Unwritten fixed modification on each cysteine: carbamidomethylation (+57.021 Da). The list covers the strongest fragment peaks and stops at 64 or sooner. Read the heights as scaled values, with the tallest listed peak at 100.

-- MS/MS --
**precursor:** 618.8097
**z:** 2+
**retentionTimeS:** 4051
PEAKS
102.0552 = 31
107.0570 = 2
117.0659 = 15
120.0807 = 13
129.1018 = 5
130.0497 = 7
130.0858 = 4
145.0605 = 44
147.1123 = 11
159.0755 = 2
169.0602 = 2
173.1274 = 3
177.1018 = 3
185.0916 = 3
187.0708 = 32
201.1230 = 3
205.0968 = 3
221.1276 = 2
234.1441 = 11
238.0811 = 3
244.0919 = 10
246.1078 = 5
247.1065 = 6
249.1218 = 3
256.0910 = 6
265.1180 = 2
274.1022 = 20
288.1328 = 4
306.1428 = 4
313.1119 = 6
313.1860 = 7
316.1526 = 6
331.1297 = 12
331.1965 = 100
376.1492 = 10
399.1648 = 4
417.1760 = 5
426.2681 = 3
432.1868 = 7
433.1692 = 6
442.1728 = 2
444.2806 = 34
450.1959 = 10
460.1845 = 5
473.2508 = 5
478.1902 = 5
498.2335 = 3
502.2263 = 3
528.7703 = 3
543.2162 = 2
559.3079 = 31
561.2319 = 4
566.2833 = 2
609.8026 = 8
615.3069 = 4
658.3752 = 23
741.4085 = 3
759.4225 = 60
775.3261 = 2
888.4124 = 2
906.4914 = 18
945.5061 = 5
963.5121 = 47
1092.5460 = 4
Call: SGEGFTVDLPSK [high, 99%]
Mods: none
Elemental formula: C54H85N13O20
Calculated monoisotopic mass: 1235.6034 Da
Error: +1.2 ppm
Precursor neutral mass: 1235.605 Da
Stretches of unproven order: S1-G2
Identified fragments: 102.0552: E immonium | 117.0659: a2+ | 120.0807: F immonium | 129.1018: y1-H2O+ | 130.0858: y1-NH3+ | 145.0605: b2+ | 147.1123: y1+ | 159.0755: GE-CO internal | 169.0602: GE-H2O internal | 173.1274: TV-CO internal | 177.1018: GF-CO internal | 185.0916: PS internal | 187.0708: GE internal | 201.1230: TV internal | 205.0968: GF internal | 221.1276: FT-CO internal | 234.1441: y2+ | 244.0919: GEG internal | 246.1078: a3+ | 249.1218: FT internal | 256.0910: b3-H2O+ | 274.1022: b3+ | 288.1328: GFT-H2O internal | 306.1428: GFT internal | 313.1119: b4-H2O+ | 313.1860: y3-H2O+ | 331.1965: y3+ | 426.2681: y4-H2O+ | 444.2806: y4+ | 450.1959: a5+ | 460.1845: b5-H2O+ | 473.2508: y9-H2O++ | 478.1902: b5+ | 559.3079: y5+ | 561.2319: b6-H2O+ | 566.2833: y11-H2O++ | 609.8026: precursor-H2O++ | 658.3752: y6+ | 741.4085: y7-H2O+ | 759.4225: y7+ | 775.3261: b8-H2O+ | 888.4124: b9-H2O+ | 906.4914: y8+ | 945.5061: y9-H2O+ | 963.5121: y9+ | 1092.5460: y10+

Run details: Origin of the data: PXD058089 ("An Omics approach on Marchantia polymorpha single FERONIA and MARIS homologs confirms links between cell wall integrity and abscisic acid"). Taxon: Marchantia polymorpha. Sample conditions: run type: fraction series; material: thallus with rhizoids; pooled conditions: Tak-1, Tak-2, Mpfer-1, Mpmri-1; extract: strong cation exchange fractionation; fraction: SCX fraction 5. Protein digestion was performed with trypsin. Recorded with HCD fragmentation (instrument: Q Exactive Plus).